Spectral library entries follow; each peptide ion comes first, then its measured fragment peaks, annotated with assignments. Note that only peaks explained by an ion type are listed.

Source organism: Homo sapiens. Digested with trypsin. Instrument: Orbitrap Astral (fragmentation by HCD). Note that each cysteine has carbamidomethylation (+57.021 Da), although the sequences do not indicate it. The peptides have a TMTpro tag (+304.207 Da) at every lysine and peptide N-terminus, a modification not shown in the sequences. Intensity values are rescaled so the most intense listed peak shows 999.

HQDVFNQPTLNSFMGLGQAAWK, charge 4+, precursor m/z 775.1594
110.071:180 (imm(H))
120.080:462 (imm(F))
143.118:95 (int. GL-CO)
159.091:385 (imm(W))
171.112:172 (int. GL)
172.107:76 (int. QA-CO)
181.097:58 (int. PT-H2O)
186.088:182 (int. GQ)
189.069:73 (int. MG)
199.109:93 (int. PT)
200.102:74 (int. QA)
202.082:59 (int. NS)
243.108:67 (int. NQ)
257.124:126 (int. GQA)
305.215:109 (tag ion)
310.688:156 (y2-NH3++)
315.164:58 (int. LNS)
319.203:77 (y2++)
343.182:626 (b3++)
392.716:340 (b4++)
426.233:67 (int. PTLN)
442.273:269 (b1)
451.319:999 (y1)
466.251:201 (b5++)
513.264:97 (int. PTLNS)
523.271:434 (b6++)
570.331:65 (b2)
578.787:161 (b7-NH3++)
587.300:792 (b7++)
620.369:81 (y2-NH3)
635.827:115 (b8++)
637.399:943 (y2)
677.344:433 (b9-H2O++)
677.834:78 (b9-NH3++)
685.357:246 (b3)
708.434:740 (y3)
733.887:205 (b10-H2O++)
756.433:85 (a4)
779.471:303 (y4)
784.424:379 (b4)
791.398:70 (b11-NH3++)
799.915:76 (b11++)
834.427:222 (b12-H2O++)
843.429:307 (b12++)
916.964:61 (b13++)
931.489:212 (b5)
964.551:102 (y6)
982.483:68 (b14++)
1002.481:108 (b15-NH3++)
1010.992:169 (b15++)
1045.533:246 (b6)
1145.602:57 (a7)
1156.576:76 (b7-NH3)
1173.596:472 (b7)
Certainty: 99%

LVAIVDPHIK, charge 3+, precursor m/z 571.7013
110.071:244 (imm(H))
207.123:190 (int. PH-CO)
223.154:97 (int. HI-CO)
235.118:581 (int. PH)
251.149:96 (int. HI)
305.216:80 (tag ion)
348.202:123 (int. PHI)
351.234:999 (y3++)
390.302:137 (a1)
399.762:91 (y4++)
418.295:130 (b1)
434.290:44 (y1-NH3)
451.320:648 (y1)
517.369:195 (b2)
560.404:37 (a3)
564.403:846 (y2)
575.350:74 (b8++)
588.405:695 (b3)
701.483:375 (b4)
798.518:383 (y4)
800.555:73 (b5)
915.583:565 (b6)
1196.742:85 (y8)
Certainty: 99%

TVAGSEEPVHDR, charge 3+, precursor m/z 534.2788
110.071:308 (imm(H))
112.086:31 (imm(R-NH3))
117.065:47 (int. GS-CO)
145.060:44 (int. GS)
158.091:88 (y1-NH3)
169.134:198 (int. PV-CO)
175.119:835 (y1)
189.086:50 (int. SE-CO)
197.128:36 (int. PV)
199.072:86 (int. SE-H2O)
214.105:74 (y3++)
217.081:67 (int. SE)
231.098:31 (int. EE-CO)
241.081:70 (int. EE-H2O)
253.094:51 (int. HD)
259.091:112 (int. EE)
263.640:53 (y4++)
290.145:103 (y2)
303.161:38 (y5-H2O++)
312.165:341 (y5++)
367.681:81 (y6-H2O++)
378.267:38 (a1)
406.262:260 (b1)
427.205:296 (y3)
477.332:39 (a2)
487.318:50 (b2-H2O)
505.330:512 (b2)
526.272:169 (y4)
576.366:230 (b3)
606.297:103 (y5-NH3)
623.324:999 (y5)
633.388:348 (b4)
692.423:63 (a5)
702.407:169 (b5-H2O)
720.424:181 (b5)
734.359:100 (y6-H2O)
752.365:149 (y6)
821.471:108 (a6)
831.457:31 (b6-H2O)
849.464:190 (b6)
881.409:70 (y7)
968.445:30 (y8)
978.508:75 (b7)
1007.448:35 (y9-H2O)
1025.465:64 (y9)
1096.500:53 (y10)
Certainty: 99%

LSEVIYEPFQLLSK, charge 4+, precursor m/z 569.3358
120.080:186 (imm(F))
136.075:240 (imm(Y))
373.184:104 (int. PFQ)
451.318:292 (y1)
538.352:999 (y2)
634.374:780 (b3)
651.436:419 (y3)
733.445:661 (b4)
764.515:814 (y4)
846.522:684 (b5)
1120.609:126 (b7-H2O)
1138.629:600 (b7)
Certainty: 99%